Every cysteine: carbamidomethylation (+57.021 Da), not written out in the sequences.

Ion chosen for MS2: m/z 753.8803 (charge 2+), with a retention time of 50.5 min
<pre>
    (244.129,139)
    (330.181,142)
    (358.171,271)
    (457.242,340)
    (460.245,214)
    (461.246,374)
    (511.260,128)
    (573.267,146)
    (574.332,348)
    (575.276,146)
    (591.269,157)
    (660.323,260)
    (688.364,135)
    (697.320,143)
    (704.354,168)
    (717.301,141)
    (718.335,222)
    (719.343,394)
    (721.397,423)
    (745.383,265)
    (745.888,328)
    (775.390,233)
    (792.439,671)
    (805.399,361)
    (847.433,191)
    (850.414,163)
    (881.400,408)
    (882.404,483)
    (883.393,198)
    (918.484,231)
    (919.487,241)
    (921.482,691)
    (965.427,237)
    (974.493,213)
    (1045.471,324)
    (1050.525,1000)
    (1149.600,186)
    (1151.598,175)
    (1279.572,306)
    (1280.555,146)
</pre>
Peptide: TAANVEEAFINTAR (99%)
Elemental formula: C64H103N19O23; Theoretical neutral mass: 1505.7474 Da; Error: -0.9 ppm; Intensity explained: 42%; Cleavages seen: 8 of 13; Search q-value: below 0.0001; Measured neutral mass: 1505.746 Da; Residues the ladder does not order: T1-A3, N11-R14
Annotated peaks:
  244.129 b3+
  330.181 y3-NH3+
  358.171 b4+
  457.242 b5+
  461.246 y4+
  574.332 y5+
  697.320 b7-H2O+
  721.397 y6+
  792.439 y7+
  921.482 y8+
  1050.525 y9+
  1149.600 y10+
Probable co-eluting peptide: QYANLLTICQQR/2 at m/z 754.39, with y4+ 591.269, y5+ 704.354, y6+ 805.399, y7+ 918.484

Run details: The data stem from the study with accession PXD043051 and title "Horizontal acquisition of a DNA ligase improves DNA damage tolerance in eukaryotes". Organism(s): Adineta vaga. Sample details: material: whole animal soluble protein extract. The digest was prepared with trypsin. Run on timsTOF Pro.